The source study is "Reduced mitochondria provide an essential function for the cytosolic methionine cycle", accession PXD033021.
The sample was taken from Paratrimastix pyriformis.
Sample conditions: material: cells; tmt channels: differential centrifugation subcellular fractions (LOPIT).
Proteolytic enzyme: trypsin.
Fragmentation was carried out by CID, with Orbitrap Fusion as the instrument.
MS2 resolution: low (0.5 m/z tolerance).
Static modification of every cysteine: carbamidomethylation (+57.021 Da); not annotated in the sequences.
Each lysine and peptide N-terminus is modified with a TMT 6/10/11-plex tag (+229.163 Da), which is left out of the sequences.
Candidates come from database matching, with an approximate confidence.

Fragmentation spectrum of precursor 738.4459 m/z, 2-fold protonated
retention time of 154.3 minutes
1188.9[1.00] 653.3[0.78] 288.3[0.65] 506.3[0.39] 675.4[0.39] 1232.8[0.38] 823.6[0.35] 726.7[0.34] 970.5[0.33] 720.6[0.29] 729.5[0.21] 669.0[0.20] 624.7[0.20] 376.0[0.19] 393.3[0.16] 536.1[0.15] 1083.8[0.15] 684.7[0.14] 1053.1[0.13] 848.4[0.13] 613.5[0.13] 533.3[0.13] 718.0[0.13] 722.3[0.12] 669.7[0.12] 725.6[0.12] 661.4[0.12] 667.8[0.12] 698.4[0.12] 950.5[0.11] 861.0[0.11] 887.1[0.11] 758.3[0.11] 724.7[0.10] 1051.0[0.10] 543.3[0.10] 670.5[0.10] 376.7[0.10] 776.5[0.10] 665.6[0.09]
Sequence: YLFPPLIDLR (confidence 0.98)
Theoretical neutral mass: 1474.8751 Da; Precursor mass error: +1.5 ppm; Share of listed intensity explained: 49%; Bond coverage: 5 of 9; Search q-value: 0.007; Protein: ZZ-type domain-containing protein (PAPYR_6904, A0ABQ8UJT9); Measured neutral mass: 1474.877 Da
Peak annotations:
- 288.3: y2
- 393.3: b1
- 506.3: b2
- 653.3: b3
- 726.7: y6
- 729.5: p-H2O(2+)
- 823.6: y7
- 970.5: y8
- 1083.8: y9
- 1188.9: b8